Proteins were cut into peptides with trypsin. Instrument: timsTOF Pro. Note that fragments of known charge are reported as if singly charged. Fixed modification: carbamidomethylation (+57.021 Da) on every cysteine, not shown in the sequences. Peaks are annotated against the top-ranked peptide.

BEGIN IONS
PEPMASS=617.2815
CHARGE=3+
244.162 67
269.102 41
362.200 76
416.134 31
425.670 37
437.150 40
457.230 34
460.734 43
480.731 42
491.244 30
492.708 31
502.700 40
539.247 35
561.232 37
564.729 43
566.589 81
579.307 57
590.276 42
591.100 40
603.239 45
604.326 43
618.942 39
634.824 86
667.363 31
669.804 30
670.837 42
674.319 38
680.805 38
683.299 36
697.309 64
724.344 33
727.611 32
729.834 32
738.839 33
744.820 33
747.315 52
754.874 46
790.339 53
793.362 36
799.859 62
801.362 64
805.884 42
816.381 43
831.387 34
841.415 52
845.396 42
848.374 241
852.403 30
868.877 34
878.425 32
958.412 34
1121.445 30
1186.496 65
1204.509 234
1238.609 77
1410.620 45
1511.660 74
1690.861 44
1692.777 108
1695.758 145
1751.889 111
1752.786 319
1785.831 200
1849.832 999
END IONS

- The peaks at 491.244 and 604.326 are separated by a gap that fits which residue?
  The observed gap, 113.082, agrees with the residue mass of leucine or isoleucine (L/I), 113.084.

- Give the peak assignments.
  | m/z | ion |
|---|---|
| 362.200 | y3 |
| 491.244 | y4 |
| 604.326 | y5 |
| 1410.620 | y11 |
| 1511.660 | y12 |
| 799.859 | y13 2+ |
| 1695.758 | y14 |
| 848.374 | y14 2+ |
| 1752.786 | y15 |
| 502.700 | b9 2+ |
| 744.820 | b13 2+ |
| 697.309 | y11-NH3 2+ |
| 816.381 | y14-CH4SO 2+ |
| 1849.832 | parent |

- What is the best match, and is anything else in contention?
  PGPSTCM[+15.9949]KENQLESQK [99%]

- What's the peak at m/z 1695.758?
  The peak at m/z 1695.758 is y14: the last 14 residues (PSTCMKENQLESQK), charge 1+.

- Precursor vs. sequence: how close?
  Calculation gives m/z 617.2855, hence an error of -6.4 ppm.